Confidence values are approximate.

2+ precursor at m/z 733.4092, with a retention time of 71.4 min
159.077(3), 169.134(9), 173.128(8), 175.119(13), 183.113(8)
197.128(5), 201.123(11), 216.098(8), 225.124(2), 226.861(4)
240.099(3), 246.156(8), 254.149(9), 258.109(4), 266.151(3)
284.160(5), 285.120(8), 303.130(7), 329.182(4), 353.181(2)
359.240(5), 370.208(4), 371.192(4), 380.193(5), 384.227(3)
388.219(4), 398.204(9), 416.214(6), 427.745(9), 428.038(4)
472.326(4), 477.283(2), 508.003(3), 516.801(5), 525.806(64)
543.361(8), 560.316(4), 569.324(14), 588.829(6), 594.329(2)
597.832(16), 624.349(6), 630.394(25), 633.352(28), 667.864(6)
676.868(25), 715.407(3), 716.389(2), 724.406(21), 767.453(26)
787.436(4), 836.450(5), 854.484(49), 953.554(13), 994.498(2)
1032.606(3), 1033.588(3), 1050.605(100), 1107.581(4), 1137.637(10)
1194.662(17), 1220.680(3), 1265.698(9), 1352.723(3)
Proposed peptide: LSAGSPVSHSALIAR (99%)
PTMs: none; Monoisotopic mass: 1464.8049 Da; Precursor mass error: -0.7 ppm; Matched intensity: 91%; Backbone bonds with an ion: 14 of 14; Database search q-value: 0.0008; Source protein: PEP-dependent dihydroxyacetone kinase, phosphoryl donor subunit DhaM (dhaM, P37349); Position in protein: 422-436; Organism: Escherichia coli; Neutral mass: 1464.804 Da; Specificity: one end was not made by the enzyme; Residues whose order the peaks leave open: none
Fragment matches:
175.119: y1
246.156: y2
359.240: y3
472.326: y4
543.361: y5
630.394: y6
767.453: y7
384.227: y7^2
854.484: y8
427.745: y8^2
953.554: y9
477.283: y9^2
1050.605: y10
525.806: y10^2
1137.637: y11
569.324: y11^2
1194.662: y12
597.832: y12^2
1265.698: y13
633.352: y13^2
1352.723: y14
676.868: y14^2
201.123: b2
329.182: b4
416.214: b5
994.498: b11
1107.581: b12
1033.588: y10-17
516.801: y10-18^2
560.316: y11-18^2
588.829: y12-18^2
624.349: y13-18^2
667.864: y14-18^2
183.113: b2-18
254.149: b3-18
398.204: b5-18
594.329: b7-18
173.128: a2
388.219: a5
724.406: precursor-18^2
159.077: internal SA
169.134: internal PV-28
197.128: internal PV
216.098: internal SAG
266.151: internal SPV-18
284.160: internal SPV
303.130: internal SAGS
371.192: internal SPVS

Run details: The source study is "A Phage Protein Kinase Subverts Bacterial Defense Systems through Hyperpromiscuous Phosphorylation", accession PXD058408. The specimen is from Escherichia coli. The sample: material: cells. Protease: trypsin. Fragmentation = HCD.